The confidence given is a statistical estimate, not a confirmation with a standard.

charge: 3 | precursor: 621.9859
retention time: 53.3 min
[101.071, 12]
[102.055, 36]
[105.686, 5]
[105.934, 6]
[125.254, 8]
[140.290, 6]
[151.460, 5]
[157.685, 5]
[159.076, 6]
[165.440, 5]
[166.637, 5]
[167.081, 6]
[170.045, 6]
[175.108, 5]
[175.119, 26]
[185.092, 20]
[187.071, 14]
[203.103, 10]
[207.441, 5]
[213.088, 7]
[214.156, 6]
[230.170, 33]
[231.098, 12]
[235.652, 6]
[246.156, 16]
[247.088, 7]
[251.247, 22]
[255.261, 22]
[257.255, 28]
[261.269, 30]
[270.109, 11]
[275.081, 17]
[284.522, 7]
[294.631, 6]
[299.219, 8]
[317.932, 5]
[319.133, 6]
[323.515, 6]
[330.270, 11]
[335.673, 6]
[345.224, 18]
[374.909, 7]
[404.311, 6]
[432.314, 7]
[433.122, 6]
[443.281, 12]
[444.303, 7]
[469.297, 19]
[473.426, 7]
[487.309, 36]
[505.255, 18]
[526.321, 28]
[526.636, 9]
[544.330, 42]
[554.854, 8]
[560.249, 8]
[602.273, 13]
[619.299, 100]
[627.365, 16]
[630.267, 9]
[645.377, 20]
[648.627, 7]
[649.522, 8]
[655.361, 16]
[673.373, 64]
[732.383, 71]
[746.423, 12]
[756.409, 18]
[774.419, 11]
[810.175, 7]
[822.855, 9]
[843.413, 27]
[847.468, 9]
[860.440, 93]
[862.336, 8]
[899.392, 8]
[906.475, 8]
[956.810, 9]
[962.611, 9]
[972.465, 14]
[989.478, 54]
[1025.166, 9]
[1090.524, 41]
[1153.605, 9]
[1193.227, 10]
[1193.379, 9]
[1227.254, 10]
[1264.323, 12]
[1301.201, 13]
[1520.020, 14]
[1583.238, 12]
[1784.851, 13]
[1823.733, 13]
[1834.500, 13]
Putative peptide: EK[TMT6plex]GETTEQLNC[Carbamidomethyl]VAR
Reliability: 99%
Next best: n/a
Elemental formula: C73[13C]4H131N22[15N]O28S; Theoretical neutral mass: 1862.9359 Da; Precursor error: -0.0 ppm; Intensity explained: 63%; Backbone bonds with an ion: 12 of 13; Protein's organism: Mytilus galloprovincialis; Residues the ladder does not order: E1-K2
Explained peaks:
y1	175.119
y2	246.156
y3	345.224
y4	505.255
y5	619.299
y6	732.383
y7	860.440
y8	989.478
y9	1090.524
b2	487.309
b3	544.330
b4	673.373
b5	774.419
y5-NH3	602.273
y7-NH3	843.413
y8-NH3	972.465
b2-H2O	469.297
b3-H2O	526.321
b4-H2O	655.361
b5-H2O	756.409
a1	102.055
a4	645.377
a5	746.423
internal GE-CO	159.076
internal TT-CO	175.108
internal TT-H2O	185.092
internal GE	187.071
internal TT	203.103
internal ET-H2O	213.088
internal ET	231.098
internal NC[Carbamidomethyl]-CO	247.088
internal NC[Carbamidomethyl]	275.081
imm Q	101.071
whole tag	230.170

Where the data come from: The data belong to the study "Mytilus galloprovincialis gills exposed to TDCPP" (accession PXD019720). The sample was prepared from Mytilus galloprovincialis. Mediterranean mussels were exposed for 7 and 28 days to seawater (control), an acetone solvent control, or 10 µg/L of the flame retardant TDCPP, and their gill proteomes were compared. Gill protein pools from the six treatments were labelled with TMT 6-plex, with one pool per treatment in each of three multiplexed experiments. Each experiment was split into eight high-pH reversed-phase fractions. Enzyme used for proteolysis: trypsin. Data acquired on LTQ Orbitrap Elite.